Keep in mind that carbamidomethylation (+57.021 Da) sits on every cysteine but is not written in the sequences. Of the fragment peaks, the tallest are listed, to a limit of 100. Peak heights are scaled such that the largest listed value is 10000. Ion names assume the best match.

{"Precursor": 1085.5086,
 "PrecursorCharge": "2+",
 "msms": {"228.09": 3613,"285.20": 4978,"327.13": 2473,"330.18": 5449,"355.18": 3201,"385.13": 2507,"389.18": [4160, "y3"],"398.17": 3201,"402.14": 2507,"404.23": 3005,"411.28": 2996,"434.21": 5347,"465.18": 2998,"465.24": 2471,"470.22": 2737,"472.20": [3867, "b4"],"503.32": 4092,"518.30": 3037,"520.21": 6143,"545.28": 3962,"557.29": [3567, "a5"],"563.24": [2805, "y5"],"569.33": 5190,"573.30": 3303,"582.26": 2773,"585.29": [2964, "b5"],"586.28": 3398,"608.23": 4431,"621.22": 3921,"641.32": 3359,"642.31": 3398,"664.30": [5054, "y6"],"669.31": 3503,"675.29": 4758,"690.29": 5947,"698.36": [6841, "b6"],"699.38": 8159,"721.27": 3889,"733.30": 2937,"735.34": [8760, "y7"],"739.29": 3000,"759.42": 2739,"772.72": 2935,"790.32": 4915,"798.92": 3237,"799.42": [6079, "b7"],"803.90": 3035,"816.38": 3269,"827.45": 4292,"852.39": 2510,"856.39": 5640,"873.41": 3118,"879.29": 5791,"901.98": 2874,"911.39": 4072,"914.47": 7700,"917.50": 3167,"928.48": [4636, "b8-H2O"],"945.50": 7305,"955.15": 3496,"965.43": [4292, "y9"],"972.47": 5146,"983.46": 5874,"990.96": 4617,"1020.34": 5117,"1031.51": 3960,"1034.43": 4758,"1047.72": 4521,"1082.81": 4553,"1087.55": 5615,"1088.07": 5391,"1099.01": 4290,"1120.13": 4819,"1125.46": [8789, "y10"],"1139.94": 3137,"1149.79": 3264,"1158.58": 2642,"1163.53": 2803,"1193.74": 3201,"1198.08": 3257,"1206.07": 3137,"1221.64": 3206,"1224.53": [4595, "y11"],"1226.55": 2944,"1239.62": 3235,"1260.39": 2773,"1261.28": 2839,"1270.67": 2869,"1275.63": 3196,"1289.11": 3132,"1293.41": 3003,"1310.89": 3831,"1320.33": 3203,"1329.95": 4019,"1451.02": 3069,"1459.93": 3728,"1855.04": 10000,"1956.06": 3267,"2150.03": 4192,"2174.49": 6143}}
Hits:
1) IEDNLITFVCETATSSCPL, firm, 99%
PTMs: only the fixed ones; Formula: C92H148N22O34S2; Calculated monoisotopic mass: 2168.9970 Da; Cleavages seen: 11 of 18; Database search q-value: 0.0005; Source protein: Collagen alpha-1(XII) chain (Col12a1, Q60847); Organism: Mus musculus; Termini: one end was not made by the enzyme

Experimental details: The sample was taken from Mus musculus. Recorded for this sample: material: sperm from caudal epididymis; time: 8 weeks old; multiplexed genotypes: Tmem232 knockout and wild type. The protease here was trypsin. Data acquired on timsTOF Pro. Where isotope peaks gave a fragment's charge, it was converted to its singly charged m/z.